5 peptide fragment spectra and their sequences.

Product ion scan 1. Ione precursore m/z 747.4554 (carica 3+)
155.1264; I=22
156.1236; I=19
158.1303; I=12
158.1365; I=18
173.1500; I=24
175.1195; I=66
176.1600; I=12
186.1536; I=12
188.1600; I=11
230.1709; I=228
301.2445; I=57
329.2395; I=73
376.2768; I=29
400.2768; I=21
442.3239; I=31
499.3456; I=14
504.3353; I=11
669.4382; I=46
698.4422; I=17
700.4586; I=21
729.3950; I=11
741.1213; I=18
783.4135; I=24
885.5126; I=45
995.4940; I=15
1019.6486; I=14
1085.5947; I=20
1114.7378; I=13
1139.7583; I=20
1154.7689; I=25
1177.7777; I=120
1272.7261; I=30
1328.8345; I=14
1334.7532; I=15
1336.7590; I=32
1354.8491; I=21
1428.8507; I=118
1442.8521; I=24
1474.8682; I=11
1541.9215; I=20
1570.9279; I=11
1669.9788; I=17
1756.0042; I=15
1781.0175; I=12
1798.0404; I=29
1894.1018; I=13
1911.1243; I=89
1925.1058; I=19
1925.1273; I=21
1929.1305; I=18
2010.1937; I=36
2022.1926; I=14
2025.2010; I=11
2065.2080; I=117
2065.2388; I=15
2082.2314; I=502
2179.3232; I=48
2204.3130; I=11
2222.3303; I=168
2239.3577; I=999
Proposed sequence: [TMT6plex]-VLQQVK[TMT6plex]AESEHK[TMT6plex]R with an M+1 precursor
Certainty: 99%
Also possible: -
Bond coverage: 9 of 12 | Measured neutral mass: 2239.344 Da (M+1 peak)
Assigned peaks:
m/z 2239.36: precursor
m/z 230.17: whole tag
m/z 1911.12: y(12)
m/z 329.24: b(1)
m/z 175.12: y(1)
m/z 301.24: a(1)
m/z 669.44: y(3)
m/z 885.51: y(5)
m/z 442.32: b(2)
m/z 1798.04: y(11)
m/z 1154.77: b(6)
m/z 1442.85: y(8)
m/z 1354.85: b(8)
m/z 1541.92: y(9)
m/z 1085.59: y(7)
m/z 741.12: precursor-H2O^3
m/z 1669.98: y(10)
m/z 698.44: b(4)
m/z 2065.24: b(12)
m/z 1894.10: y(12)-NH3
m/z 1781.02: y(11)-NH3
m/z 1570.93: b(10)

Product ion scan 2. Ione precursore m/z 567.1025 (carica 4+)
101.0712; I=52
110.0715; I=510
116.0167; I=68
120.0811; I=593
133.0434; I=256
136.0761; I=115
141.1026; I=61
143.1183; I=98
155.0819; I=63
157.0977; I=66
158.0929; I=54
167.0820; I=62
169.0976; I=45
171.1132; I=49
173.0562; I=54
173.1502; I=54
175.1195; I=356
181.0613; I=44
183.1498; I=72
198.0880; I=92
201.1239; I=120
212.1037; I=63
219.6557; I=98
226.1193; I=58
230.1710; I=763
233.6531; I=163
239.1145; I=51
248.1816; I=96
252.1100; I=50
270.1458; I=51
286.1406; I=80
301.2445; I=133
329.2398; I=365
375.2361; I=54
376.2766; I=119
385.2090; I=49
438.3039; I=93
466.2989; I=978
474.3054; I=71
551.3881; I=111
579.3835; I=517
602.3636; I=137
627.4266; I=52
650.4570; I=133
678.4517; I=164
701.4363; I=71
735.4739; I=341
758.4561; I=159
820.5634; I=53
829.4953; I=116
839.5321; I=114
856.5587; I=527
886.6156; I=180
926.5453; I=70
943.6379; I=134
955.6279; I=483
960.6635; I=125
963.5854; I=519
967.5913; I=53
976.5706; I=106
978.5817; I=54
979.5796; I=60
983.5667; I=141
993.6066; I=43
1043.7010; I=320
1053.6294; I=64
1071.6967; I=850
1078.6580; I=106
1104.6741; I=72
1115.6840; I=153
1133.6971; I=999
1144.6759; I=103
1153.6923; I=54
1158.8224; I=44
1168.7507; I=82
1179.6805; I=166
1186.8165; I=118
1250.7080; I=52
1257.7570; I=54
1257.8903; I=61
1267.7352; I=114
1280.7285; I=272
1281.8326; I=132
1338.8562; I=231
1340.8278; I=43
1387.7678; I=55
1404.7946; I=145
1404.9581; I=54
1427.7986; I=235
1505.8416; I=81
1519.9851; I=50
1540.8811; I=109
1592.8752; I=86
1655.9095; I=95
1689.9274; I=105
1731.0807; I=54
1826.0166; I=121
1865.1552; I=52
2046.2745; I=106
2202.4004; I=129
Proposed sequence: [TMT6plex]-VLSK[TMT6plex]GQPLGPAGVQVSLR with an M+1 precursor
Certainty: 99%
Also possible: -
Bond coverage: 14 of 17 | Measured neutral mass: 2264.381 Da (M+1 peak)
Assigned peaks:
m/z 1071.70: b(6)
m/z 230.17: whole tag
m/z 329.24: b(1)
m/z 175.12: y(1)
m/z 1043.70: a(6)
m/z 1338.86: b(9)
m/z 886.62: b(4)
m/z 758.46: y(7)
m/z 983.57: y(10)
m/z 602.36: y(5)
m/z 943.64: b(5)
m/z 301.24: a(1)
m/z 1281.83: b(8)
m/z 829.50: y(8)
m/z 1168.75: b(7)
m/z 474.31: y(4)
m/z 701.44: y(6)
m/z 926.55: y(9)
m/z 226.12: int. GPA
m/z 158.09: y(1)-NH3
m/z 375.24: y(3)
m/z 101.07: imm Q

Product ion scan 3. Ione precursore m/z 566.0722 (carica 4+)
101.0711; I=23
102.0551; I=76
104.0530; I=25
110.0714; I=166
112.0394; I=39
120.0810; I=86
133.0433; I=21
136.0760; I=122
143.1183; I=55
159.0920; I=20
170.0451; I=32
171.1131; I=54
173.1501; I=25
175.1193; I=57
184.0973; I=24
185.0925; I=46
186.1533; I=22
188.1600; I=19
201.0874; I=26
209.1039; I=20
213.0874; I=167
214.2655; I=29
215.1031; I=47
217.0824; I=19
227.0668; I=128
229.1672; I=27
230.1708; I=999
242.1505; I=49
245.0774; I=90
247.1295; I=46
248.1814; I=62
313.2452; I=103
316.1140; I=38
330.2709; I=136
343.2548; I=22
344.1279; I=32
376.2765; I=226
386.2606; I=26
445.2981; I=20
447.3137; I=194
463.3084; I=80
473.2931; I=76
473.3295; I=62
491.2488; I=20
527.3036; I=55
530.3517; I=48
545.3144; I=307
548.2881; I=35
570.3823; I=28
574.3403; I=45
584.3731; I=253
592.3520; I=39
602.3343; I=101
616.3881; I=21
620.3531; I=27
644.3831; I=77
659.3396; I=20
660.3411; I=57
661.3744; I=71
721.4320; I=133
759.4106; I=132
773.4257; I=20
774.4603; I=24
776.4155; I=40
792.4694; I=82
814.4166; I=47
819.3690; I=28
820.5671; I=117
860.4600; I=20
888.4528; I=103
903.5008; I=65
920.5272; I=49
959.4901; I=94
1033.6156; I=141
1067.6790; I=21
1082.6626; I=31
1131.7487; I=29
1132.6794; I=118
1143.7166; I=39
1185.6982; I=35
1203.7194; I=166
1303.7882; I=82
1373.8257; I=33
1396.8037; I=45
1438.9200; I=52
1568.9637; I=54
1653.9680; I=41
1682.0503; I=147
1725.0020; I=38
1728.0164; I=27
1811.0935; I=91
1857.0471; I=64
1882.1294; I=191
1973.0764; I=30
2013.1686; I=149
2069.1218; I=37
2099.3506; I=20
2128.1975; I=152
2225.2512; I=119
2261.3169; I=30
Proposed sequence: [TMT6plex]-SK[Succinyl]VDEAVAVLQAHHAK[TMT6plex]
Certainty: 90%
Also possible: -
Bond coverage: 14 of 15 | Measured neutral mass: 2260.260 Da
Assigned peaks:
m/z 230.17: whole tag
m/z 545.31: b(2)
m/z 584.37: y(3)
m/z 376.28: y(1)
m/z 447.31: y(2)
m/z 1203.72: y(9)
m/z 110.07: imm H
m/z 1033.62: y(7)
m/z 721.43: y(4)
m/z 759.41: b(4)
m/z 1132.68: y(8)
m/z 888.45: b(5)
m/z 959.49: b(6)
m/z 792.47: y(5)
m/z 644.38: b(3)
m/z 102.06: imm E
m/z 903.50: y(6)-NH3
m/z 527.30: b(2)-H2O
m/z 242.15: int. AVA
m/z 920.53: y(6)
m/z 316.11: int. DEA
m/z 1373.83: y(11)
m/z 101.07: imm Q
m/z 616.39: a(3)
m/z 860.46: a(5)

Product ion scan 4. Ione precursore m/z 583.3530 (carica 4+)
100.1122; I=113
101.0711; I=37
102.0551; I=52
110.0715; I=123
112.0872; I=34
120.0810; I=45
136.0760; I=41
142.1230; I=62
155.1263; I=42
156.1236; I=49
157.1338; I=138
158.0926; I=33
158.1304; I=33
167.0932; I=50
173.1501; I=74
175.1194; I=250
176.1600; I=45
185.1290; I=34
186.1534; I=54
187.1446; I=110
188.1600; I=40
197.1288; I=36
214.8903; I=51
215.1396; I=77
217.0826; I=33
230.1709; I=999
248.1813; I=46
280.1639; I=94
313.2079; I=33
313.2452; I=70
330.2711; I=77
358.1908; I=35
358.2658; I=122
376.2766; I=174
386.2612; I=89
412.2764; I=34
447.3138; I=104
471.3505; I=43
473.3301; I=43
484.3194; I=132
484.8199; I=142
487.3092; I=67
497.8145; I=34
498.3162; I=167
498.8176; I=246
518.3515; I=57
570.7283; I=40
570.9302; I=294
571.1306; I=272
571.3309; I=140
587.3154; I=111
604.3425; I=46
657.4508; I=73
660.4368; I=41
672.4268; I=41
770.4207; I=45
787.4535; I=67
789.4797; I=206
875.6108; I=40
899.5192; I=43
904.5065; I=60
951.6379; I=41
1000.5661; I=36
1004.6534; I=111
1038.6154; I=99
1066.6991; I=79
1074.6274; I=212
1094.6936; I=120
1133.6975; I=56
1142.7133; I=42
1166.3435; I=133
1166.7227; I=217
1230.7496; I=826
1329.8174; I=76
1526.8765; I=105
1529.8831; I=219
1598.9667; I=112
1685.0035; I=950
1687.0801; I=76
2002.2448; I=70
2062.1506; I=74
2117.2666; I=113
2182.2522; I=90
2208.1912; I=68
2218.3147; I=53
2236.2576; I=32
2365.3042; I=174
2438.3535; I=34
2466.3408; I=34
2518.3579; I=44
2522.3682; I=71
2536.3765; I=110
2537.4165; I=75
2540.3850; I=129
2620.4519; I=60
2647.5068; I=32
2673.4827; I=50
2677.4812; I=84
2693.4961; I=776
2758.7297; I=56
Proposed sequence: LTDSNLK[TMT6plex]VPEEK[TMT6plex]AAK[TMT6plex]
Certainty: 90%
Also possible: -
Bond coverage: 10 of 14 | Measured neutral mass: 2329.383 Da
Assigned peaks:
m/z 230.17: whole tag
m/z 1230.75: y(7)
m/z 376.28: y(1)
m/z 358.27: y(1)-H2O
m/z 1004.65: y(5)
m/z 187.14: a(2)
m/z 447.31: y(2)
m/z 215.14: b(2)
m/z 1329.82: y(8)
m/z 1687.08: y(9)
m/z 518.35: y(3)
m/z 1133.70: y(6)
m/z 102.06: imm E
m/z 875.61: y(4)
m/z 197.13: b(2)-H2O

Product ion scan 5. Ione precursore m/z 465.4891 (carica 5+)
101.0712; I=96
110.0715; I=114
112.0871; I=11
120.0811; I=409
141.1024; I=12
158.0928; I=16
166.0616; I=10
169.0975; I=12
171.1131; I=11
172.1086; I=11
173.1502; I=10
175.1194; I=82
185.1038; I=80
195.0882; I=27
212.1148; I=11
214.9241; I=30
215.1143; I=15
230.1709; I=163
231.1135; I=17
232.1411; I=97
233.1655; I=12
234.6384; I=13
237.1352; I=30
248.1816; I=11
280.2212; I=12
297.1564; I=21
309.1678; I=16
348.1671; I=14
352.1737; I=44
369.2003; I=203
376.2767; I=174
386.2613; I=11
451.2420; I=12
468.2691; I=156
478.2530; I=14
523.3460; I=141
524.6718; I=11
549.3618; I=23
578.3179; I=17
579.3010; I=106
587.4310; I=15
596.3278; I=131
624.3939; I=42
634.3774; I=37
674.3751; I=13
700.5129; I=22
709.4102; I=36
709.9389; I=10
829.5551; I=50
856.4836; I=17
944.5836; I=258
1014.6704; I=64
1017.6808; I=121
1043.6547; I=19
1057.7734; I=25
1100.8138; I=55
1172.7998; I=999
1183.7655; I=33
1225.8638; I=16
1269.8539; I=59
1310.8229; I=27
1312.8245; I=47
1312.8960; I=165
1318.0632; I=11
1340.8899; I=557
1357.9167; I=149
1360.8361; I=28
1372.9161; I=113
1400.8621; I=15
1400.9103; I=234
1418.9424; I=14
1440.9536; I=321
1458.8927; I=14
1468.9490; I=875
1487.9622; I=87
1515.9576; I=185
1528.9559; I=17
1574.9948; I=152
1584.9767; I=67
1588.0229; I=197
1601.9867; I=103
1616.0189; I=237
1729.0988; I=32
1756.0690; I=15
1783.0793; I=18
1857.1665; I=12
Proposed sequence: [TMT6plex]-K[TMT6plex]LEDVK[TMT6plex]NSPTFK[TMT6plex] with an M+1 precursor
Certainty: 98%
Also possible: -
Bond coverage: 10 of 11 | Measured neutral mass: 2322.409 Da (M+1 peak)
Assigned peaks:
m/z 120.08: imm F
m/z 944.58: b(4)
m/z 1400.91: b(6)
m/z 376.28: y(1)
m/z 230.17: whole tag
m/z 523.35: y(2)
m/z 1372.92: a(6)
m/z 1601.99: b(8)
m/z 829.56: b(3)
m/z 624.39: y(3)
m/z 1360.84: y(8)-H2O
m/z 700.51: b(2)
m/z 1043.65: b(5)
m/z 587.43: b(1)

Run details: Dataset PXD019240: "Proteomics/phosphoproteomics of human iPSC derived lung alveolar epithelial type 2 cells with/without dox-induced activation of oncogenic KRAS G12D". Biological source: Homo sapiens. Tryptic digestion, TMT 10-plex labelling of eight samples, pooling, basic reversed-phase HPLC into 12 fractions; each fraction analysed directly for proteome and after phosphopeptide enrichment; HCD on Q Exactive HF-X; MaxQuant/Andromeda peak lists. Protein cleavage by trypsin. Instrument: Q Exactive HF-X. Note that fragments of known charge are reported as if singly charged.